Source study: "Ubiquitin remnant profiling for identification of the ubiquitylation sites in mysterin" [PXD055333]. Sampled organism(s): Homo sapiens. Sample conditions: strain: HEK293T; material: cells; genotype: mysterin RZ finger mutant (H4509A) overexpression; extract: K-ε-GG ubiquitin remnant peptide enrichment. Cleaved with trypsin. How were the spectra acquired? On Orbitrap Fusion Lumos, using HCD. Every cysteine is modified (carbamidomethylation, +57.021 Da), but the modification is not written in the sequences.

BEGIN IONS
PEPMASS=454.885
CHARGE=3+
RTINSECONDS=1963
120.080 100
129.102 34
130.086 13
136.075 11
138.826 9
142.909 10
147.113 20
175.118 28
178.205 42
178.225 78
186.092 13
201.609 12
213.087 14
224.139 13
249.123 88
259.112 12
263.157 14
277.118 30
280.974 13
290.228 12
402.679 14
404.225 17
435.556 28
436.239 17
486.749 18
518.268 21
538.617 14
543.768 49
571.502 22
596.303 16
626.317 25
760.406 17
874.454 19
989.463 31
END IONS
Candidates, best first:
1) FEPDNK[GG]NTQR (0.99)
Formula: C56H87N19O21
Bond coverage: 6 of 9
Source protein: LysM and putative peptidoglycan-binding domain-containing protein 3 (LYSMD3, Q7Z3D4)
Position in protein: 196-205
Protein's organism: Homo sapiens
Observed mass: 1361.633 Da
Residues whose order the peaks leave open: F1-E2, P3-D4, T8-Q9
What each peak is:
  120.080 imm. F
  249.123 a2
  543.768 y8^2
  277.118 b2
  175.118 y1
  518.268 y4
  874.454 y6
  404.225 y3
  760.406 y5
  213.087 internal PD